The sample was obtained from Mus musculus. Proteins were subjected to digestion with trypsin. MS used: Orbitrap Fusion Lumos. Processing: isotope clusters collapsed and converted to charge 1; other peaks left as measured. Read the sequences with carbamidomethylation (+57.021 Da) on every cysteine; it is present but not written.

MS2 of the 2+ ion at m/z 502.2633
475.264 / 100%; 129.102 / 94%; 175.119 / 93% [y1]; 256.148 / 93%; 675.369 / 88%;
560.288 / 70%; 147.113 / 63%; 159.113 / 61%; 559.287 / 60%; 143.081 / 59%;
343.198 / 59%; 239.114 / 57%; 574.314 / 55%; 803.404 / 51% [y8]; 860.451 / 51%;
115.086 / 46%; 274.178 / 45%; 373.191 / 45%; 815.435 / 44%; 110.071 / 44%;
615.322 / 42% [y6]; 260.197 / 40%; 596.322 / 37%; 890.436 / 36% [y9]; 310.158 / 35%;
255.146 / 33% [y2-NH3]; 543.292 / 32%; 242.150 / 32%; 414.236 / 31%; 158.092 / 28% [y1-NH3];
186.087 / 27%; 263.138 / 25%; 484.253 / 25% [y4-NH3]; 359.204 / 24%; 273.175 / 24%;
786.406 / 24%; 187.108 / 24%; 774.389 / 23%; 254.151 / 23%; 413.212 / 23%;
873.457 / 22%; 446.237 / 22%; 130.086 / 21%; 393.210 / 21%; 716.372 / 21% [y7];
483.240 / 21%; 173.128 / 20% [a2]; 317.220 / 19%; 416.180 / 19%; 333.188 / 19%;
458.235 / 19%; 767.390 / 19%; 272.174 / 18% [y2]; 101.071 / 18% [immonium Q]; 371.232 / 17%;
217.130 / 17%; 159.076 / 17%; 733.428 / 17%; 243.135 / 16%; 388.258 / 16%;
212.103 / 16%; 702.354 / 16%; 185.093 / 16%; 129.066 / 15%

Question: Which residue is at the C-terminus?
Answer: Arginine (R)

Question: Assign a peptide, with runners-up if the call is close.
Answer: {"LSSTGGQTPR": "99%"}

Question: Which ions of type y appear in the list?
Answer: y1, y2, y6, y7, y8 and y9.

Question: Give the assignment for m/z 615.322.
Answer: m/z 615.322 = y6; the last 6 residues (GGQTPR), charge 1+.